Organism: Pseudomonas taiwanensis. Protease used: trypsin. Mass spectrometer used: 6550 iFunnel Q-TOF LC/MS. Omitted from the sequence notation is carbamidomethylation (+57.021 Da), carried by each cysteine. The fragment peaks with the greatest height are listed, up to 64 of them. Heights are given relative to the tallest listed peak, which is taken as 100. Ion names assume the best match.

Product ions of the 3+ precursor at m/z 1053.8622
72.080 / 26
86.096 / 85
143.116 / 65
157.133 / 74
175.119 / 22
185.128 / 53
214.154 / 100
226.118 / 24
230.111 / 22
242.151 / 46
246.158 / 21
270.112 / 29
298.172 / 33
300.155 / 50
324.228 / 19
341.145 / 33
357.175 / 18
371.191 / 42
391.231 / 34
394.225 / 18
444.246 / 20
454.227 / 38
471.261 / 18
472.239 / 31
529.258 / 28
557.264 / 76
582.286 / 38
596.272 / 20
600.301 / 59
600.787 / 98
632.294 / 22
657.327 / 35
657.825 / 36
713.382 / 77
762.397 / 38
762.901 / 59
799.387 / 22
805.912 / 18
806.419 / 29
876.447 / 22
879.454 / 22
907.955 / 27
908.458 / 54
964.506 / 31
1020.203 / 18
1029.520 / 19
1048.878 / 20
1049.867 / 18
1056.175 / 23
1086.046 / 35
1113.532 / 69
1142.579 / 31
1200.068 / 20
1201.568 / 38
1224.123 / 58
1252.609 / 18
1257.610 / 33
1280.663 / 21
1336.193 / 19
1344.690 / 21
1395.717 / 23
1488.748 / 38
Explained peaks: {"214.154": "int(QL-CO)", "600.787": "y10²⁺", "86.096": "immonium L/I", "713.382": "b7", "557.264": "y9²⁺", "157.133": "a2", "1113.532": "y9", "762.901": "y13²⁺ M+1", "600.301": "b6", "1224.123": "y21²⁺", "908.458": "y16²⁺ M+1", "185.128": "b2", "300.155": "b3", "242.151": "int(QL)", "371.191": "b4", "582.286": "b6-H2O", "454.227": "b5-H2O", "762.397": "y13²⁺", "657.825": "y11²⁺ M+1", "657.327": "y11²⁺", "1086.046": "y19²⁺", "964.506": "y17²⁺", "472.239": "b5", "1142.579": "y20²⁺", "806.419": "y14²⁺ M+1", "907.955": "y16²⁺", "72.080": "immonium V", "230.111": "int(TQ)", "879.454": "y15²⁺", "175.119": "y1", "876.447": "b8", "246.158": "y2", "1280.663": "y22²⁺", "1344.690": "y23²⁺", "444.246": "a5", "324.228": "int(PLL)", "1336.193": "y23-NH3²⁺", "357.175": "int(LNE)", "805.912": "y14²⁺"}
Proposed peptide: ALDATQLYLNEIGFSPLLSPEEEVHFAR
Estimated confidence: confident
Monoisotopic mass: 3158.5924 Da
Error: -8.7 ppm
Intensity explained: 73%
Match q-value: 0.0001
Taxon: Pseudomonas taiwanensis
Observed mass: 3158.565 Da
Order taken from the database: A1-L2, N10-E11, P16-L17, P20-F26